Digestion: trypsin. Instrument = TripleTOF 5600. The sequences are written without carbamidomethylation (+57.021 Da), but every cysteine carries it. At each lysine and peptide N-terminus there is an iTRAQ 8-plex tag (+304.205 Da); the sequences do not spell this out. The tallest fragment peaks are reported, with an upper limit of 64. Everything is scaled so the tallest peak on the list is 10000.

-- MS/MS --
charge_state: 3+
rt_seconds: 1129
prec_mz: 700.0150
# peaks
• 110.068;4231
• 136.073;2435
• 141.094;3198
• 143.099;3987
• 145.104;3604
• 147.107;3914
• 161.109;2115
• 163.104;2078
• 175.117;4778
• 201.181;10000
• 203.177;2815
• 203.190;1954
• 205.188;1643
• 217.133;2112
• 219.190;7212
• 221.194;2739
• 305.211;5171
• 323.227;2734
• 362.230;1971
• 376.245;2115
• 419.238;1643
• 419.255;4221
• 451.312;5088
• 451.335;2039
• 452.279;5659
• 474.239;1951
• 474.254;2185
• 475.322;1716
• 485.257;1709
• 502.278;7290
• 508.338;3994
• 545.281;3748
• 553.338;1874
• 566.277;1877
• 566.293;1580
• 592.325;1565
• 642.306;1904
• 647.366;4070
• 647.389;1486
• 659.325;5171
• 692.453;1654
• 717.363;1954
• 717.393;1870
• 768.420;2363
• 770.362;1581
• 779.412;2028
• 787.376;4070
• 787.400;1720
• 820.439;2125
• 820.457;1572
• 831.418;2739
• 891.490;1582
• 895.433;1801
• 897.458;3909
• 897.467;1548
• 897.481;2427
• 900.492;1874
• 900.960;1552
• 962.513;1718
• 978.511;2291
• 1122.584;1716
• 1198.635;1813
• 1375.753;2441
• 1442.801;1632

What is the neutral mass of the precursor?
Subtract 1.00728 from the m/z and multiply the result by 3: 2097.023 Da.

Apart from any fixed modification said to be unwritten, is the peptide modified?
No modifications to list.

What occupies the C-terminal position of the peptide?
Arginine [R].

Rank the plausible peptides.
{"FTSQEVDSLQNAGNQR": "99%"}

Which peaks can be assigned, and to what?
- 175.117: y1
- 474.239: y4
- 545.281: y5
- 659.325: y6
- 787.376: y7
- 452.279: b1
- 553.338: b2
- 768.420: b4
- 897.458: b5
- 642.306: y6-17
- 770.362: y7-17
- 978.511: b6-18
- 305.211: cleaved tag

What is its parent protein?
Arf-GAP domain-containing protein (Ahy_B06g083853, A0A444YQS7), residues 68 to 83 (other genes whose proteins hold it: 1).

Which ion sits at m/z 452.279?
m/z 452.279 is b1: the first residue (F), charge 1+.

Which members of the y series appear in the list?
y1, y4, y5, y6 and y7.

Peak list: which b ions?
b1, b2, b4 and b5.